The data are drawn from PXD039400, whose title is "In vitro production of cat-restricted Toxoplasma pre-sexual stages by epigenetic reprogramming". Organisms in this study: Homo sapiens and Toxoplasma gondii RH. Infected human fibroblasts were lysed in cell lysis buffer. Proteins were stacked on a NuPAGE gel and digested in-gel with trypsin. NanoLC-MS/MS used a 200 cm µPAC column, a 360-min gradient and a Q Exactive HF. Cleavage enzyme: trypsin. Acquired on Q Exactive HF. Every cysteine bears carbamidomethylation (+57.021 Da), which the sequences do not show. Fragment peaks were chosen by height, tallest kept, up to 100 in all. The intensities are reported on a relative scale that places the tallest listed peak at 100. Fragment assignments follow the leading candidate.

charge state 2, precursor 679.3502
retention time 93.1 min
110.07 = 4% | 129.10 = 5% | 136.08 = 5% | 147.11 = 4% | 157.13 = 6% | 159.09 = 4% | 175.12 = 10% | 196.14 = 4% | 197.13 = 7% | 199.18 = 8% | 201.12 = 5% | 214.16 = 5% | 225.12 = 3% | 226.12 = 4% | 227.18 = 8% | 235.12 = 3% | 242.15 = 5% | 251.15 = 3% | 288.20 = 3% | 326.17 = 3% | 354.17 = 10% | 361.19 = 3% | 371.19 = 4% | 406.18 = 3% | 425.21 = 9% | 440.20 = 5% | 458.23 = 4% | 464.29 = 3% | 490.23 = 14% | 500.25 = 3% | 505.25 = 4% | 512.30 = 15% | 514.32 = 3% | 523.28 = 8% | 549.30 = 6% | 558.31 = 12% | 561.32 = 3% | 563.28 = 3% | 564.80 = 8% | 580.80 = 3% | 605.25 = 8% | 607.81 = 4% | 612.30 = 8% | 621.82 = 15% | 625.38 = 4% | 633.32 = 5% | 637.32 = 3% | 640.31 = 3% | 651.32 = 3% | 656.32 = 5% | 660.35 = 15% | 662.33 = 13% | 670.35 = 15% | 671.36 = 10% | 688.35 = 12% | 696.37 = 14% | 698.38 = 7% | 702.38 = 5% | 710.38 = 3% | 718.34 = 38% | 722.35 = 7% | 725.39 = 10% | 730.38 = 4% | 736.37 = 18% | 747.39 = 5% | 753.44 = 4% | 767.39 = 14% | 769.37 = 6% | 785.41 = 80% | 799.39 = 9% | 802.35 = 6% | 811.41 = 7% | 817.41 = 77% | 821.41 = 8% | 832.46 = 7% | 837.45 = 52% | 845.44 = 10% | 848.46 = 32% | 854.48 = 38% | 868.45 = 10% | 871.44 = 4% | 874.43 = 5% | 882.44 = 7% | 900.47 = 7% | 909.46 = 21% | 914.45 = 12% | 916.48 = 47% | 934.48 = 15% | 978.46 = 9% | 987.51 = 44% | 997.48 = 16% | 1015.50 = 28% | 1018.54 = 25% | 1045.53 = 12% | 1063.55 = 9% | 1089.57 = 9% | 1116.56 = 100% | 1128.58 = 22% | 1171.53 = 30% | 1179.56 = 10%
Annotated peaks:
m/z 175.12: y1 +R
m/z 361.19: y3 +AD
m/z 490.23: y4 +E
m/z 605.25: y5 +D
m/z 718.34: y6 +L
m/z 817.41: y7 +V
m/z 916.48: y8 +V
m/z 987.51: y9 +A
m/z 1116.56: y10 +E
m/z 242.15: b2 +QL
m/z 371.19: b3 +E
m/z 225.12: b2-NH3
m/z 354.17: b3-NH3
m/z 425.21: b4-NH3
m/z 214.16: a2
m/z 670.35: precursor-H2O(2+)
Candidate sequences:
1. QLEAVVLDEADR (strong)
Error: -2.0 ppm
Cleavages seen: 9 of 11
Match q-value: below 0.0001
Source protein: DEAD/DEAH box helicase domain-containing protein (BN1205_093710, B6KA36)